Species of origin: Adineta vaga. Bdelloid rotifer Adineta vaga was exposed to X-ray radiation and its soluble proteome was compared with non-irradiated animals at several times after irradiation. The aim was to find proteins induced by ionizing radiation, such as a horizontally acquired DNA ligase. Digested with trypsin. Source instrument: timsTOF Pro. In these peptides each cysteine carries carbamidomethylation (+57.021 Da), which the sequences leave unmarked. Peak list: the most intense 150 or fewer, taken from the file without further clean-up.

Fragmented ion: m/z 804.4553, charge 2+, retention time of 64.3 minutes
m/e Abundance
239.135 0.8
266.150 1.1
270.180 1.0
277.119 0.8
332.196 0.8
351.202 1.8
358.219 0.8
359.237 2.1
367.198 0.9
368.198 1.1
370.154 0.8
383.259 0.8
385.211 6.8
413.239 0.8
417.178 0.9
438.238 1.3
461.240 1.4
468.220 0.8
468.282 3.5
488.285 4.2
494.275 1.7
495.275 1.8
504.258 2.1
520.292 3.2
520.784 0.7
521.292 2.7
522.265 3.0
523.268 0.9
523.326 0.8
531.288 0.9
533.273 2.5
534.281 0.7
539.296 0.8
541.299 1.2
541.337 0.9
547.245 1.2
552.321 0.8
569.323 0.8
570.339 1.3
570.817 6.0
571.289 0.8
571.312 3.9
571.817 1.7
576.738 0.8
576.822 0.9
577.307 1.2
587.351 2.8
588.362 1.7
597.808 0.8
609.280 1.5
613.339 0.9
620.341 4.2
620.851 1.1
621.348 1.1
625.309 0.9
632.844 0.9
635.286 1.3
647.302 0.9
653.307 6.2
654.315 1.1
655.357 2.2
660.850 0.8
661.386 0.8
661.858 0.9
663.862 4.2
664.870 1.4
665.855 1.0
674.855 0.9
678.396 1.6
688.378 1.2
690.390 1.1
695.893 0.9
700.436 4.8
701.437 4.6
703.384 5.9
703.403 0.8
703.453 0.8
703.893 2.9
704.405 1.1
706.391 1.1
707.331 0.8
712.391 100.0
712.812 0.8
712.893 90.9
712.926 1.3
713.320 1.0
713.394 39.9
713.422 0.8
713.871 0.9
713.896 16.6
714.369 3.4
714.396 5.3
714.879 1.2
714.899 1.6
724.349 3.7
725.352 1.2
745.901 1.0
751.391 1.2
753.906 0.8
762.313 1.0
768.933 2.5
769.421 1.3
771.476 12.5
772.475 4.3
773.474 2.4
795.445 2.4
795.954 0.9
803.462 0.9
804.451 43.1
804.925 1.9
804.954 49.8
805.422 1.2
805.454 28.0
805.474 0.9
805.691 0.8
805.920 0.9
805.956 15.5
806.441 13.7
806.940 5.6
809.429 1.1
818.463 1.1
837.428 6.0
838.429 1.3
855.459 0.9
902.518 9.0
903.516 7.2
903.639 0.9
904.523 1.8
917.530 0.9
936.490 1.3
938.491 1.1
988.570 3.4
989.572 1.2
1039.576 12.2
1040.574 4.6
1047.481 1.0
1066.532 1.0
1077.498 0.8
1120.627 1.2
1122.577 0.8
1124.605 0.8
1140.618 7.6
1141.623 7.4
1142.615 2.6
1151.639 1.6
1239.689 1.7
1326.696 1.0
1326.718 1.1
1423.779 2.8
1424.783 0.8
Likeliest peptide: AIPSVTHMALVELAR (confidence 99%)
Calculated mass: 1606.8865 Da
Error: +5.9 ppm
Matched intensity: 77%
Backbone bonds with an ion: 12 of 14
Neutral mass: 1606.896 Da
Identified fragments:
351.202 b4-H2O
359.237 y3
370.154 internal-THM
385.211 internal-PSVT
413.239 internal-ALVE
468.282 b5
488.285 y4
520.292 y9²⁺
522.265 internal-PSVTH
523.268 internal-PSVTH M+1
541.337 a6
569.323 b6
570.817 y10²⁺
587.351 y5
620.341 y11²⁺
653.307 internal-PSVTHM
654.315 internal-PSVTHM M+1
655.357 y12-NH3²⁺
663.862 y12²⁺
678.396 a7
688.378 b7-H2O
700.436 y6
703.384 y13-H2O²⁺
706.391 b7
712.391 y13²⁺
712.893 y13²⁺ M+1
713.394 y13²⁺ M+2
713.896 y13²⁺ M+3
768.933 y14²⁺
771.476 y7
772.475 y7 M+1
773.474 y7 M+2
795.445 precursor-H2O²⁺
804.451 precursor²⁺
804.954 precursor²⁺ M+1
805.454 precursor²⁺ M+2
809.429 a8
837.428 b8
838.429 b8 M+1
902.518 y8
903.516 y8 M+1
904.523 y8 M+2
1039.576 y9
1040.574 y9 M+1
1120.627 b11
1140.618 y10
1141.623 y10 M+1
1239.689 y11
1326.718 y12
1423.779 y13
1424.783 y13 M+1